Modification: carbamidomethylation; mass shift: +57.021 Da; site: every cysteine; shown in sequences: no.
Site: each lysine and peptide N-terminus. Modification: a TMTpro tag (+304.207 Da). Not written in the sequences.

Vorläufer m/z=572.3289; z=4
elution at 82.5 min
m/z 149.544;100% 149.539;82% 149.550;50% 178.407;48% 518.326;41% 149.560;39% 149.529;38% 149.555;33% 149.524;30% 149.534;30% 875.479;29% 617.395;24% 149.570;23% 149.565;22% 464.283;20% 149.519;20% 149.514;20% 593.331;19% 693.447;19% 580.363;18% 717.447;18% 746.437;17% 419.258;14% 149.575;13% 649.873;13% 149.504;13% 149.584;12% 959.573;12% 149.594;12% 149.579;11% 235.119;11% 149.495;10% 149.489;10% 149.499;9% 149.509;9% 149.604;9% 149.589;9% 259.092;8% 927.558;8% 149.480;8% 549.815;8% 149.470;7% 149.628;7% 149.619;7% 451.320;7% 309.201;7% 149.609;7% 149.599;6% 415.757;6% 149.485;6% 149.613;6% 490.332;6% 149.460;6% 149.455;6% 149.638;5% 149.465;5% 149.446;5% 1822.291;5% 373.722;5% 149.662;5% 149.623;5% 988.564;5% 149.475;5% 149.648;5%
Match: NVVEELLSGNPHIEK
Confidence: 0.99
Other possibilities: n/a
Monoisotopic mass: 2285.2876 Da
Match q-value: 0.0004
Protein match: Calcineurin B homologous protein 3 (TESC, Q96BS2)
Location: 137-151
Taxon: Homo sapiens
Neutral mass: 2285.286 Da
Order not fixed by the main ion series: G9-N10
Annotation: y4²⁺ (415.757), b1 (419.258), y1 (451.320), y5²⁺ (464.283), a2 (490.332), b2 (518.326), y7²⁺ (549.815), y2 (580.363), y8²⁺ (593.331), b3 (617.395), y9²⁺ (649.873), y3 (693.447), b4 (746.437), b5 (875.479), y5 (927.558), b6 (988.564)

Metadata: Sample species: Homo sapiens. Digestion of the proteins employed trypsin. Instrument: Orbitrap Fusion Lumos; fragmentation: HCD.